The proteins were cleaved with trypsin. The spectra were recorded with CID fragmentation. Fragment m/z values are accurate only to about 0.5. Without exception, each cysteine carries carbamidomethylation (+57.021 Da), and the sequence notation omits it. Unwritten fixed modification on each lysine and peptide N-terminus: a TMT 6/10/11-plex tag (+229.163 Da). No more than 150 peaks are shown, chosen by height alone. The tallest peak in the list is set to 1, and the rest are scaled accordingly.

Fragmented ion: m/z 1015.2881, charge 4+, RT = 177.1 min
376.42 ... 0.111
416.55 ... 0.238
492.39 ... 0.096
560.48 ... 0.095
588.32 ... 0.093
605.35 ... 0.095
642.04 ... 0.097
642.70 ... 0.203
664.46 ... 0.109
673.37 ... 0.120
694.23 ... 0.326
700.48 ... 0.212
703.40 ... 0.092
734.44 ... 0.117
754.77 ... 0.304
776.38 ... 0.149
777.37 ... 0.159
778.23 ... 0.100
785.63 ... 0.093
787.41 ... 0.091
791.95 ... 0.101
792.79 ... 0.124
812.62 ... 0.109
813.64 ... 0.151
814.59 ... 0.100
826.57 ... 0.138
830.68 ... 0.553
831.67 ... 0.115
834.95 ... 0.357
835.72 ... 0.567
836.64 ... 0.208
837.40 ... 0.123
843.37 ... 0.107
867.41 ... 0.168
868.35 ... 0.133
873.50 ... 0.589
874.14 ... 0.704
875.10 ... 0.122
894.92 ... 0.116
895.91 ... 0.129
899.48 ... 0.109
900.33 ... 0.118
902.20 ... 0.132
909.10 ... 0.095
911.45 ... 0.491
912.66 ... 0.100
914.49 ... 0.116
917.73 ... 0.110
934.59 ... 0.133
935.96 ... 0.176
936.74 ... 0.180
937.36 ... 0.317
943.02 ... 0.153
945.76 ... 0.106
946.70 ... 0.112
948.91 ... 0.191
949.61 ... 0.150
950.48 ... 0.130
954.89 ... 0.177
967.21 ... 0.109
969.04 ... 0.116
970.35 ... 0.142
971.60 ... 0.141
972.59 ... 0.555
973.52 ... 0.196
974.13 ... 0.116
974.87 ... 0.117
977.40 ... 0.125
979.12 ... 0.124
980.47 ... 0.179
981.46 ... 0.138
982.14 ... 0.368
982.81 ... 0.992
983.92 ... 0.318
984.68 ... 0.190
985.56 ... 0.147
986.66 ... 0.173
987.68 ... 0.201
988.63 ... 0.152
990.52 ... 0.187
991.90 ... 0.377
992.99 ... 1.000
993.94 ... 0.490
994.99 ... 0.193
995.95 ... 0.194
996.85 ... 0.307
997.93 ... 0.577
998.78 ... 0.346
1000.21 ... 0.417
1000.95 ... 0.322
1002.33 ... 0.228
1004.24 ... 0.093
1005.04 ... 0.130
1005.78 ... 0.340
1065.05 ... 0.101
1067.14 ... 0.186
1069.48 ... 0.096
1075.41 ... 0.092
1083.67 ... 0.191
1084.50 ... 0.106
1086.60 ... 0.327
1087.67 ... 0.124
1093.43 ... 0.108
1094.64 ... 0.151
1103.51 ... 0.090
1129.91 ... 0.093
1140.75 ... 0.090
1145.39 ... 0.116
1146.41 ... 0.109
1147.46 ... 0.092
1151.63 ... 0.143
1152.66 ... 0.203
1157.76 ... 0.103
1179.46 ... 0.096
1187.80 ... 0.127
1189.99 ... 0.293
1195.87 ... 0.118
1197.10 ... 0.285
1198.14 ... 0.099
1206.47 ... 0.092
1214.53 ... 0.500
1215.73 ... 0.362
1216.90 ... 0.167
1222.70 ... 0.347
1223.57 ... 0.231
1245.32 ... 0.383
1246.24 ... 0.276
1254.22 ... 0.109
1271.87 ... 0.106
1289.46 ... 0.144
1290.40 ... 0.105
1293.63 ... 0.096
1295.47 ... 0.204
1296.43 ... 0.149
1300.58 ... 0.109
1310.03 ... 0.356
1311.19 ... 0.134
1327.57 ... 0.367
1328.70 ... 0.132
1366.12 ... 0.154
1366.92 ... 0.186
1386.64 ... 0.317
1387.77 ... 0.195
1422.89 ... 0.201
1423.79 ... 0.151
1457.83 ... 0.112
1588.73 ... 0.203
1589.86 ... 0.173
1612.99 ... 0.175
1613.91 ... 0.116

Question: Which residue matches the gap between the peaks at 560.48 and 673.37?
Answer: A residue mass of 113.08, that of leucine or isoleucine (L/I), matches the observed gap of 112.89.

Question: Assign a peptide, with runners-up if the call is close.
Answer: ACVIHGTDLKDFTSEQIDEILQNHTEIVFAR
Match confidence: almost certain

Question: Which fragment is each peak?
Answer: 492.39 (y(4)), 560.48 (b(3)), 605.35 (y(5)), 673.37 (b(4)), 734.44 (y(6)), 754.77 (b(16)+++), 830.68 (b(18)+++), 834.95 (b(11)++), 867.41 (b(6)), 873.50 (b(19)+++), 911.45 (b(20)+++), 972.59 (y(8)), 973.52 (y(8) isotope), 991.90 (b(22)+++), 992.99 (y(23)+++), 1067.14 (b(15)++), 1083.67 (b(8)), 1084.50 (b(8) isotope), 1086.60 (y(9)), 1087.67 (y(9) isotope), 1187.80 (b(17)++), 1195.87 (y(20)++), 1214.53 (y(10)), 1215.73 (y(10) isotope), 1222.70 (b(28)+++), 1245.32 (b(18)++), 1310.03 (b(19)++), 1327.57 (y(11)), 1328.70 (y(11) isotope)

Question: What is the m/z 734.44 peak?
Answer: The m/z 734.44 peak is y(6), meaning the last 6 residues (EIVFAR), charge 1+.